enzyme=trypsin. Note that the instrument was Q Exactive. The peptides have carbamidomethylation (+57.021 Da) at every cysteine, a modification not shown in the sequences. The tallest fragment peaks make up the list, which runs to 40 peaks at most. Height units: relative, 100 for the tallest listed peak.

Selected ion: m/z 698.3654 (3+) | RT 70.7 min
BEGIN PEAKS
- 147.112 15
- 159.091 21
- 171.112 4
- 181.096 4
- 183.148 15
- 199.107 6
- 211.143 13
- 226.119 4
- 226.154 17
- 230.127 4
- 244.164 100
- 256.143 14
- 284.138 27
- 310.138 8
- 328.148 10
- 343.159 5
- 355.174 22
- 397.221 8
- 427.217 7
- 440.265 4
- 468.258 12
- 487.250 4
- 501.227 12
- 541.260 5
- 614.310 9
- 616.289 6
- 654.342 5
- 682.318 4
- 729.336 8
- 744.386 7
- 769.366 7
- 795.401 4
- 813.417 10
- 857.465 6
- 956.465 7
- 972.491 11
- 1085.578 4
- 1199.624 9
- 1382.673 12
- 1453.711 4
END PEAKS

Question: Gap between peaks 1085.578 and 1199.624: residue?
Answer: Taking the difference yields 114.046, in agreement with asparagine (N), residue mass 114.043.

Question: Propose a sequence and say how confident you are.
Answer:
1. LPWAPTEVNIDIKEQDPK (0.99)

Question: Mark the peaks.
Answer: 244.164 y2, 284.138 internal PW, 355.174 internal PWA, 159.091 imm. W, 226.154 y2-H2O, 147.112 y1, 183.148 a2, 256.143 internal PW-CO, 211.143 b2, 468.258 b4, 501.227 internal KEQD, 972.491 y8, 328.148 internal PTE, 813.417 y14^2, 1199.624 y10, 397.221 b3, 310.138 internal PTE-H2O, 427.217 internal PTEV, 744.386 y6, 616.289 y5, 199.107 internal PT, 857.465 y7, 541.260 internal PTEVN, 654.342 internal PTEVNI, 343.159 internal EVN, 682.318 internal PWAPTE, 795.401 b7, 181.096 internal PT-H2O, 440.265 a4, 171.112 internal PT-CO, 1085.578 y9, 487.250 y4

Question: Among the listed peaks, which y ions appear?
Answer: y1, y2, y4, y5, y6, y7, y8, y9, y10 and y14.